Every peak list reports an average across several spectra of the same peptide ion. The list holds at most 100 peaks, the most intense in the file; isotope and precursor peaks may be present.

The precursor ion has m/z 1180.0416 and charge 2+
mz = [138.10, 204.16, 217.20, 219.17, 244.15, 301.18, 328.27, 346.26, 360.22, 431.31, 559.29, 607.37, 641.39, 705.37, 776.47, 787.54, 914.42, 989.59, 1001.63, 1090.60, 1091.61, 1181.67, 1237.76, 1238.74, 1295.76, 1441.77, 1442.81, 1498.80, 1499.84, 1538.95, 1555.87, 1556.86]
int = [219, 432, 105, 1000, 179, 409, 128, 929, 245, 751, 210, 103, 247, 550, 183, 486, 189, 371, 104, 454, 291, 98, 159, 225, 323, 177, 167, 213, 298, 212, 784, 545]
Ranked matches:
  M(+15.99)VVDEDVGGFGFTSDNELINGK (0.99)
Share of listed intensity explained: 74%
Bonds covered: 11 of 21
Matched peaks: 204.16 is y2; 219.17 is a2; 301.18 is y3-17; 328.27 is b3-18; 346.26 is b3; 431.31 is y4; 705.37 is b6; 776.47 is a7; 787.54 is y7; 989.59 is y9; 1090.60 is y10; 1091.61 is y10+i; 1237.76 is y11; 1441.77 is y13; 1442.81 is y13+i; 1498.80 is y14; 1555.87 is y15; 1556.86 is y15+i

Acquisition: The sample was taken from Zea mays. Fragmented by HCD. Fragment masses are of low resolution, good to about 0.5 m/z.